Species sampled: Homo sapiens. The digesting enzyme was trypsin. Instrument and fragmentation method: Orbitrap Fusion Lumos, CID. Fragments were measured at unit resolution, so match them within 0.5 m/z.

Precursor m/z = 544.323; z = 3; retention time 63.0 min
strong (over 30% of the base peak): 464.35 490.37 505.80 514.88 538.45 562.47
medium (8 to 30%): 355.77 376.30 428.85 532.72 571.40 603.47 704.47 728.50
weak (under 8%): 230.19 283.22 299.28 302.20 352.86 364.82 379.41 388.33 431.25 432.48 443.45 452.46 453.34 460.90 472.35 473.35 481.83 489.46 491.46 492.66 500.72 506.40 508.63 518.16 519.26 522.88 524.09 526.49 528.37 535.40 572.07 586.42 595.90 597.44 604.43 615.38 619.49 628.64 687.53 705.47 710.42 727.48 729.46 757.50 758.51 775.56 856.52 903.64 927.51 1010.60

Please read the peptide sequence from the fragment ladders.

Neutral precursor mass: 1629.947 Da, from m/z 544.323 at charge 3+.

In the y series, reading runs from the C-terminus and begins at water plus a proton (19.018):
y1 376.30: +357.28 = K(+229.16)
y2 490.37: +114.07 = N
y3 603.47: +113.10 = L/I
y4 704.47: +101.00 = T
y5 775.56: +71.09 = A
y6 903.64: +128.08 = Q
Taking the last y ion from MH+ leaves 727.31 = an open gap

b series, read from the N-terminus, beginning at a proton (1.007):
b2 431.25: +430.24 = maybe N + S, after taking off the terminal +229.16; order not shown
b3 528.37: +97.12 = P
b4 615.38: +87.01 = S
b5 728.50: +113.12 = L/I
b6 856.52: +128.02 = Q
b7 927.51: +70.99 = A

Result: [430.24]PSLQATLNK(+229.16), incomplete where a mass is shown. Leu and Ile weigh the same, so both are written L.

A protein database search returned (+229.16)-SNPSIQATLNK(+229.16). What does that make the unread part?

- (+229.16)-SN: calculated 430.238, observed 430.24
The whole peptide comes to 1629.946 Da, against 1629.947 measured.

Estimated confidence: 99%
Fragment assignments: 355.77 is b5-H2O²⁺, 364.82 is b5²⁺, 376.30 is y1, 388.33 is y5²⁺, 428.85 is b6²⁺, 431.25 is b2, 452.46 is y6²⁺, 464.35 is b7²⁺, 472.35 is y2-H2O, 473.35 is y2-NH3, 490.37 is y2, 491.46 is y2 isotope, 505.80 is b8-H2O²⁺, 514.88 is b8²⁺, 528.37 is b3, 538.45 is precursor-H2O³⁺, 562.47 is b9-H2O²⁺, 571.40 is b9²⁺, 586.42 is y3-NH3, 597.44 is b4-H2O, 603.47 is y3, 604.43 is y3 isotope, 615.38 is b4, 704.47 is y4, 705.47 is y4 isotope, 728.50 is b5, 729.46 is b5 isotope, 757.50 is y5-H2O, 758.51 is y5-H2O isotope, 775.56 is y5, 856.52 is b6, 903.64 is y6, 927.51 is b7, 1010.60 is b8-H2O